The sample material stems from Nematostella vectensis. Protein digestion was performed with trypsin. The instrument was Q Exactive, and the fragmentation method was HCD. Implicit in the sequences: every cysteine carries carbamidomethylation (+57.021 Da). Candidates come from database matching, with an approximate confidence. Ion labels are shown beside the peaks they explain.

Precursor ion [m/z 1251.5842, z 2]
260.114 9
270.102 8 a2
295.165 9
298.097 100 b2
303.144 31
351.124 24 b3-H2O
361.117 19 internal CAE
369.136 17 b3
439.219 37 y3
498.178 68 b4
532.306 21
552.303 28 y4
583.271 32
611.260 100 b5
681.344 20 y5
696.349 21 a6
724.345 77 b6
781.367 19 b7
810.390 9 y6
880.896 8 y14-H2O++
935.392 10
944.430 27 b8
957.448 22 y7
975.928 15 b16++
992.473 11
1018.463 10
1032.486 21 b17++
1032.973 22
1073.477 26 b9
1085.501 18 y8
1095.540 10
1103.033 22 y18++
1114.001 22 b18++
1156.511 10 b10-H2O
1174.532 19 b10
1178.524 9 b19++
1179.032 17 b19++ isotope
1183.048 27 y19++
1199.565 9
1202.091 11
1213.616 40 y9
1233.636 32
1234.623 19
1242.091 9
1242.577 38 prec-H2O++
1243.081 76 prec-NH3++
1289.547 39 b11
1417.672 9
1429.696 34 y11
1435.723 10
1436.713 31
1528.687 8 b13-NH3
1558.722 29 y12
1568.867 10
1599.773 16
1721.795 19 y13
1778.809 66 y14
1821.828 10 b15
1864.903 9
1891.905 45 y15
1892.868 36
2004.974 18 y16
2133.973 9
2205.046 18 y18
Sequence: HCAEILGYETDKQFEELYEK
Chance of being right: 0.99
Formula: C111H164N26O38S; Calculated monoisotopic mass: 2501.1421 Da; Matched intensity: 77%; Backbone bonds with an ion: 19 of 19; Measured neutral mass: 2501.154 Da; Residues whose order the peaks leave open: none